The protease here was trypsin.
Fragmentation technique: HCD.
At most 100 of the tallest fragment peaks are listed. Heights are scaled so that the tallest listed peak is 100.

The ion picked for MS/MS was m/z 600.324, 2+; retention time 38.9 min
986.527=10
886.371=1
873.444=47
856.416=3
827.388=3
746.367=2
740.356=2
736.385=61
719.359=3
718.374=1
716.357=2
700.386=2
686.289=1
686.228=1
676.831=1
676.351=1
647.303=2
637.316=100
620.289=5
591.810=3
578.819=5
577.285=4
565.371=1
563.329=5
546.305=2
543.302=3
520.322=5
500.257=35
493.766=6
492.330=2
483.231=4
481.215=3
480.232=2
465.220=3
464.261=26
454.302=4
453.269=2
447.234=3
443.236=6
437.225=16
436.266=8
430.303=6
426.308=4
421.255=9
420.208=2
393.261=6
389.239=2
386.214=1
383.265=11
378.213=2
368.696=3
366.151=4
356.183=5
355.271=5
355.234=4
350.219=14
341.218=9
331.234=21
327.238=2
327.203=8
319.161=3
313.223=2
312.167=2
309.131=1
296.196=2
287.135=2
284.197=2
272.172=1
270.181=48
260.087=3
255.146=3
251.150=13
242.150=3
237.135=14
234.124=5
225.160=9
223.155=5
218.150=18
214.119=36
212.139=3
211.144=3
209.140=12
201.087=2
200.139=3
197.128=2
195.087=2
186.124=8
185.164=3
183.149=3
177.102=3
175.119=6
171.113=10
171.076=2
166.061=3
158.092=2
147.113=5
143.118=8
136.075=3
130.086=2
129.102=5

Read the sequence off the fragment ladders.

The precursor at m/z 600.324 with charge 2+ has a neutral mass of 1198.633 Da.

y ladder as read from the C-terminus, with water plus a proton (19.018) as the base:
y1 175.119: +156.101 = R
y2 272.172: +97.053 = P
y 386.214: +114.042 = possibly N, or G + G
y 443.236: +57.022 = G
y 500.257: +57.021 = G
y 637.316: +137.059 = H
y 736.385: +99.069 = V
y 873.444: +137.059 = H
y 986.527: +113.083 = L/I
From the last y ion up to MH+: 213.11 = a gap (could be G + R, or N + V, in either order)

b ladder, starting at 1.007 for a proton, read from the N-terminus:
b2 214.119: +213.112 = a gap (could be G + R, or N + V, in either order)
b3 327.203: +113.084 = L/I
b4 464.261: +137.058 = H
b5 563.329: +99.068 = V
b6 700.386: +137.057 = H

What the steps support is {213.112}LHVHGG{114.042}PR; they leave the rest open. Mass does not tell L from I, so L stands for either.

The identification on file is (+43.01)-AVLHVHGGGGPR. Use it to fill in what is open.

213.112 = (+43.01)-AV (calculated 213.111)
114.042 = GG (calculated 114.043)
Total: 1198.632 Da calculated, 1198.633 Da from the precursor.

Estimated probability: 0.99
Annotated peaks:
- 158.092: y1-NH3
- 175.119: y1
- 186.124: a2
- 195.087: internal-HG
- 209.140: internal-HV-CO
- 214.119: b2
- 223.155: internal-LH-CO
- 237.135: internal-HV
- 251.150: internal-LH
- 255.146: y2-NH3
- 272.172: y2
- 309.131: internal-HGGG
- 312.167: y3-NH3
- 319.161: y7^2+
- 327.203: b3
- 350.219: internal-VLH
- 368.696: y8^2+
- 386.214: y4
- 436.266: a4
- 437.225: y9^2+
- 443.236: y5
- 464.261: b4
- 483.231: y6-NH3
- 493.766: y10^2+
- 500.257: y6
- 543.302: y11^2+
- 563.329: b5
- 591.810: precursor-NH3^2+
- 620.289: y7-NH3
- 637.316: y7
- 700.386: b6
- 719.359: y8-NH3
- 736.385: y8
- 856.416: y9-NH3
- 873.444: y9
- 986.527: y10